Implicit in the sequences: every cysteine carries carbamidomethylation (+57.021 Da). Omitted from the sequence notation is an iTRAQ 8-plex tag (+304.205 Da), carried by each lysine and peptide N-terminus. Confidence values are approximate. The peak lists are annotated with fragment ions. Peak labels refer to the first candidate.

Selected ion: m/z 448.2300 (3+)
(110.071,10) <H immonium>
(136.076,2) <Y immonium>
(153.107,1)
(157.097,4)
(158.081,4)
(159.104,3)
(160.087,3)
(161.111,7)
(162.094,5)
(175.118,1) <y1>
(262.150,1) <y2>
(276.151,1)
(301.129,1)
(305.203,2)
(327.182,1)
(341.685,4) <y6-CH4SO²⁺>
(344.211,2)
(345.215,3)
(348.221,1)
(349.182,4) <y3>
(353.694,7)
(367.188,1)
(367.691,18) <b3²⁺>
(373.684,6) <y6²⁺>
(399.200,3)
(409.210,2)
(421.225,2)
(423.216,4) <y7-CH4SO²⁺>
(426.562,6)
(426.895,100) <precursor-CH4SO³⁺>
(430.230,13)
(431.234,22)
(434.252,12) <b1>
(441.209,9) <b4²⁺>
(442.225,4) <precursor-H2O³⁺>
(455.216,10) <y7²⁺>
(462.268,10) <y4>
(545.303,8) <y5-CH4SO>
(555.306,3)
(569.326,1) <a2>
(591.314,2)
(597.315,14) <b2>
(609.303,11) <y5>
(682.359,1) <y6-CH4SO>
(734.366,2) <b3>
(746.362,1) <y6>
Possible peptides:
1. EYHM(ox)LSSR (confidence 0.99)
Chemical formula: C50[13C]7H91N16[15N]O18S | Calculated monoisotopic mass: 1341.6654 Da | Cleavages seen: 7 of 7 | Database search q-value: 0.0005 | Source protein: Protein arginine N-methyltransferase domain-containing protein (PHATRDRAFT_54710, B7G3R9) | Position in protein: 235-242 | Measured neutral mass: 1341.668 Da | Order not fixed by the main ion series: none

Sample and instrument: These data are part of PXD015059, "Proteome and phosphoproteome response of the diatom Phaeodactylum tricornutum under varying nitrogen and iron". Sample source (organism): Phaeodactylum tricornutum. The sample: material: cells. Proteins were proteolysed with trypsin. The instrument used was LTQ Orbitrap Velos.